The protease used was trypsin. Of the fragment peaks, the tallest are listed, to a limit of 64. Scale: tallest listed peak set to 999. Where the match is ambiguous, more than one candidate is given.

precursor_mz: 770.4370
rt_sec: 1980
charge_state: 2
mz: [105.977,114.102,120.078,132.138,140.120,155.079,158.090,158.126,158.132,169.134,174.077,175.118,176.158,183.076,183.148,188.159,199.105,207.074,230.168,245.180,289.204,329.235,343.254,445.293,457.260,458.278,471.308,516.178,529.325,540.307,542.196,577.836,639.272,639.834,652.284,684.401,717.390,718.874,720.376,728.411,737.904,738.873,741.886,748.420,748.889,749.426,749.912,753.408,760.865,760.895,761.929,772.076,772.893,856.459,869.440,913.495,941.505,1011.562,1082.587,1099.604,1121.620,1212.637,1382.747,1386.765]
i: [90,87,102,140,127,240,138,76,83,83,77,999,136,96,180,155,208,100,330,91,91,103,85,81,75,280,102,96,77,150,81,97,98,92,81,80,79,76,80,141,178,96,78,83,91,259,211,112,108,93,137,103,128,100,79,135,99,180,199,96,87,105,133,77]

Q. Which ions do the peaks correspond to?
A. y1-NH3 at 158.090; y1 at 175.118; tag ion at 230.168; b1 at 329.235; b2 at 458.278; b3 at 529.325; y6 at 684.401; b5 at 728.411; parent-NH3^2 at 761.929; b6 at 856.459; b7 at 913.495; y9 at 1011.562; y10 at 1082.587

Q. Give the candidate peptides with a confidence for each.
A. {"(+229.16)-VEAAQQGPLELR": "99%"}

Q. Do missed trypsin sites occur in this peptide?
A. None present.